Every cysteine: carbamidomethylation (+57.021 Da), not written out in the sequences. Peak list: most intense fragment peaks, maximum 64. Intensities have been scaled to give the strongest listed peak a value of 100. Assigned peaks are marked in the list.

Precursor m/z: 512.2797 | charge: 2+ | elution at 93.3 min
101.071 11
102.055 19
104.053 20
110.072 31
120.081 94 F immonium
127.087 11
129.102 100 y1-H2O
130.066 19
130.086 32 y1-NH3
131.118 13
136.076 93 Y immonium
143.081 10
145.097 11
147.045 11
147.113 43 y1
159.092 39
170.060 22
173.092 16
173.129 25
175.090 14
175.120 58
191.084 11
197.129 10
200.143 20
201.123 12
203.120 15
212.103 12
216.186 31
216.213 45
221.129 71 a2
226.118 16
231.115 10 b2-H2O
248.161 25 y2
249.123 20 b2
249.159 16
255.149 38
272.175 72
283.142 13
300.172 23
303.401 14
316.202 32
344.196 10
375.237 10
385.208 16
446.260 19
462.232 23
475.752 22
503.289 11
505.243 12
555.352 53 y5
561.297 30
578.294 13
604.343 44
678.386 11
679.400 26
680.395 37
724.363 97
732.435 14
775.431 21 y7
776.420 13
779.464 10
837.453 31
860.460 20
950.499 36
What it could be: {"TFGYPPLTK": 0.98}
Mods: none; Molecular formula: C50H74N10O13; Monoisotopic mass: 1022.5437 Da; Precursor error: +1.1 ppm; Share of listed intensity explained: 32%; Backbone bonds with an ion: 4 of 8; Protein: Kynurenine--oxoglutarate transaminase 1 (KYAT1, Q16773); Protein positions: 66-74; Protein's organism: Homo sapiens; Measured neutral mass: 1022.545 Da; Residues the ladder does not order: T1-F2, G3-Y4, P5-L7

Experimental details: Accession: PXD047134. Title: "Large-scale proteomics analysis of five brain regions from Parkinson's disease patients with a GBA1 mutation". Species of origin: Homo sapiens. Experimental condition: material: brain tissue; clinical group: idiopathic Parkinson's disease. Digestion: trypsin. Instrument: Q Exactive HF; fragmentation: HCD.